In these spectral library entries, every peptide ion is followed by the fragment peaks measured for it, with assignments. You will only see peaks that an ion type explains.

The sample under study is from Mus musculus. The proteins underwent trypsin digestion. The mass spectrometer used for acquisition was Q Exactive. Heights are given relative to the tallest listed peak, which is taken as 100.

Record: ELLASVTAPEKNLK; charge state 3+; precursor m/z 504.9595
[129.102 7] [y1-H2O] / [215.138 11] [a2] / [243.133 4] [b2] / [270.144 3] [TAP internal] / [338.208 4] [b3-H2O] / [355.199 6] [PEK internal] / [364.719 15] [y6²⁺] / [400.236 4] [y7²⁺] /
[450.763 4] [y8²⁺] / [469.242 5] [PEKN internal] / [500.296 4] [y9²⁺] / [502.335 8] [y4] / [543.805 13] [y10²⁺] / [579.333 8] [y11²⁺] / [582.325 13] [PEKNL internal] / [631.376 7] [y5] /
[711.403 6] [y6-NH3] / [728.430 100] [y6] / [799.466 43] [y7] / [882.497 5] [b9] / [900.513 63] [y8] / [999.577 6] [y9] / [1086.599 10] [y10]
Confidence: secure, 99%

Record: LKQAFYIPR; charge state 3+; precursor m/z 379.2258
[84.082 6] [immonium K-NH3] / [86.097 21] [immonium L/I] / [120.081 25] [immonium F] / [136.077 16] [immonium Y] / [175.119 21] [y1] / [242.187 5] [b2] / [254.162 4] [y2-H2O] / [255.145 17] [y2-NH3] /
[272.172 76] [y2] / [347.172 9] [QAF internal] / [370.246 3] [b3] / [385.256 37] [y3] / [441.287 9] [b4] / [475.268 3] [KQAF internal] / [548.320 100] [y4] / [571.320 3] [b5-NH3] /
[588.349 12] [b5] / [695.391 9] [y5] / [751.413 14] [b6] / [766.434 11] [y6] / [894.479 6] [y7]
Confidence: secure, 99%

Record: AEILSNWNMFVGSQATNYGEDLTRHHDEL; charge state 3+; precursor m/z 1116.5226
[301.129 1] [NW internal] / [314.171 7] [b3] / [393.161 2] [NMF internal] / [427.257 1] [b4] / [513.232 6] [y4] / [650.292 4] [y5] / [806.385 7] [y6] / [907.444 8] [y7] /
[1012.966 4] [y18-H2O²⁺] / [1020.517 31] [y8] / [1021.960 32] [y18²⁺] / [1071.504 19] [y19²⁺] / [1135.544 21] [y9] / [1145.028 32] [y20²⁺] / [1264.596 8] [y10] / [1267.580 27] [y22²⁺] /
[1321.619 40] [y11] / [1409.643 7] [b25-NH3²⁺] / [1461.156 58] [y25²⁺] / [1484.670 20] [y12] / [1598.708 12] [y13] / [1770.812 30] [y15] / [2042.890 100] [y18]
Confidence: secure, 99%

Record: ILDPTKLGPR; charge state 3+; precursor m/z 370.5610
[84.081 1] [immonium K-NH3] / [86.096 22] [immonium L/I] / [171.113 2] [LG internal] / [175.119 3] [y1] / [185.092 3] [DP-CO internal] / [199.181 11] [a2] / [212.140 2] [TK-H2O internal] / [213.087 2] [DP internal] /
[227.176 2] [b2] / [230.150 3] [TK internal] / [255.145 2] [y2-NH3] / [272.171 3] [y2] / [277.176 2] [y5-NH3²⁺] / [296.124 2] [DPT-H2O internal] / [312.166 3] [y3-NH3] / [314.136 2] [DPT internal] /
[327.203 8] [PTK internal] / [329.193 27] [y3] / [336.212 6] [y6²⁺] / [375.734 7] [y7-H2O²⁺] / [384.740 88] [y7²⁺] / [425.250 7] [y4-NH3] / [433.247 2] [y8-H2O²⁺] / [440.286 5] [PTKL internal] /
[442.279 75] [y4] / [498.794 7] [y9²⁺] / [553.347 4] [y5-NH3] / [570.372 71] [y5] / [653.407 7] [y6-H2O] / [671.419 100] [y6] / [750.456 3] [y7-H2O] / [768.472 90] [y7]
Confidence: secure, 99%

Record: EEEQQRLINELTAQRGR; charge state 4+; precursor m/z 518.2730
[231.098 4] [a2] / [241.082 8] [b2-H2O] / [244.094 3] [NE internal] / [344.696 12] [y6²⁺] / [370.124 3] [b3-H2O] / [391.675 6] [b6-H2O²⁺] / [401.239 33] [y7²⁺] / [413.225 3] [QQR internal] /
[456.755 4] [y8-H2O²⁺] / [465.761 18] [y8²⁺] / [476.282 9] [y12³⁺] / [499.275 8] [y4-NH3] / [514.268 18] [y9-NH3²⁺] / [522.782 100] [y9²⁺] / [561.652 27] [y14³⁺] / [561.987 32] [y14³⁺ M+1] /
[570.313 24] [y5-NH3] / [579.324 37] [y10²⁺] / [587.332 7] [y5] / [604.665 37] [y15³⁺] / [627.348 6] [y11-NH3²⁺] / [635.866 29] [y11²⁺] / [647.681 11] [y16³⁺] / [671.361 45] [y6-NH3] /
[688.388 14] [y6] / [782.343 49] [b6-H2O] / [784.448 14] [y7-NH3] / [801.465 4] [y7] / [895.435 27] [b7-H2O]
Confidence: secure, 99%